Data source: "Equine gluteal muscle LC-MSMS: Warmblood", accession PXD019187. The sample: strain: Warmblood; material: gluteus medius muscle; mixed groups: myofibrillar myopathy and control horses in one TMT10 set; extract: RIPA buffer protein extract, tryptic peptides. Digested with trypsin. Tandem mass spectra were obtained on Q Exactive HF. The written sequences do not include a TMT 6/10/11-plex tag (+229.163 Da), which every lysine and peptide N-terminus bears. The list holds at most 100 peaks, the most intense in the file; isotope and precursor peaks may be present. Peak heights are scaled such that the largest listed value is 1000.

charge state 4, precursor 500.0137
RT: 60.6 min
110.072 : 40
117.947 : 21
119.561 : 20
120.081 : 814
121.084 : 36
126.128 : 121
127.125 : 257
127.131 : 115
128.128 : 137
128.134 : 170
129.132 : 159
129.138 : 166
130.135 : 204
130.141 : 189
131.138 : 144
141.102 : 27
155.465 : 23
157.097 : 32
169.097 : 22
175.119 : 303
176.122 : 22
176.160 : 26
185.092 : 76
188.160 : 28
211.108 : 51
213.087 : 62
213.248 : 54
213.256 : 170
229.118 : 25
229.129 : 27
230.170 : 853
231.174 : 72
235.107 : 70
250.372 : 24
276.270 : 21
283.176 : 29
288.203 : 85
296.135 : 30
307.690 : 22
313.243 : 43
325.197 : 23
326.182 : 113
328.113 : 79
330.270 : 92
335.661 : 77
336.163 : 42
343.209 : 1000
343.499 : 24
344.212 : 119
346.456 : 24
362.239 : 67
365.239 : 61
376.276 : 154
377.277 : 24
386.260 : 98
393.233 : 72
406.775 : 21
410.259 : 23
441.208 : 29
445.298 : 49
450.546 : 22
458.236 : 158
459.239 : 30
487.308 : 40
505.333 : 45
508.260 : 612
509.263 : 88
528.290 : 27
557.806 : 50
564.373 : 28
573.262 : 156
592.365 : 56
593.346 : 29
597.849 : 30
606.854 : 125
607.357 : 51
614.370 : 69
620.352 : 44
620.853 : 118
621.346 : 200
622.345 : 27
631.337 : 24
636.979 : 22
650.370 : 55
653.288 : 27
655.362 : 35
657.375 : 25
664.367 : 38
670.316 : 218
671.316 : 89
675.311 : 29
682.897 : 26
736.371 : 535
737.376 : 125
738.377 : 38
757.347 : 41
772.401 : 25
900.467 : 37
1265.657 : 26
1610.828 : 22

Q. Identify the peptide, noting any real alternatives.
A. YDLDFKSPDDPAR
Estimated confidence: high

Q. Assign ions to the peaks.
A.
y3	343.21
whole tag	230.17
imm F	120.08
b2	508.26
b4	736.37
y1	175.12
reporter ion	127.13
y6	670.32
reporter ion	130.14
b3	621.35
reporter ion	130.14
reporter ion	128.13
reporter ion	129.14
reporter ion	129.13
y4	458.24
y5	573.26
reporter ion	131.14
reporter ion	128.13
b4 M+1	737.38
reporter ion	126.13
y3 M+1	344.21
b6^2	620.85
reporter ion	127.13
y3-NH3	326.18
y6 M+1	671.32
b2 M+1	509.26
PDD internal	328.11
y6^2	335.66
SP internal	185.09
b1	393.23
whole tag M+1	231.17
PD internal	213.09
a1	365.24
FKS internal	592.37
y8^2	557.81
KS internal	445.30
FK internal	505.33
DFK internal	620.35
y6^2 M+1	336.16
y7	757.35
b4 M+2	738.38
b7^2	664.37
imm F M+1	121.08
b7-H2O^2	655.36
SP-CO internal	157.10
y4 M+1	459.24
y4-NH3	441.21
a3	593.35
y6-NH3	653.29
b3 M+1	622.35
PA-CO internal	141.10
y2-NH3	229.13
DL internal	229.12
KSPD internal	657.38
y9^2	631.34
y3-H2O	325.20
PA internal	169.10
y1 M+1	176.12

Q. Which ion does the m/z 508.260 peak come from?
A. The ion at m/z 508.260 is b2, corresponding to the first 2 residues (YD), charge 1+.

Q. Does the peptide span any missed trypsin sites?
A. Yes; the enzyme missed 1, after K6.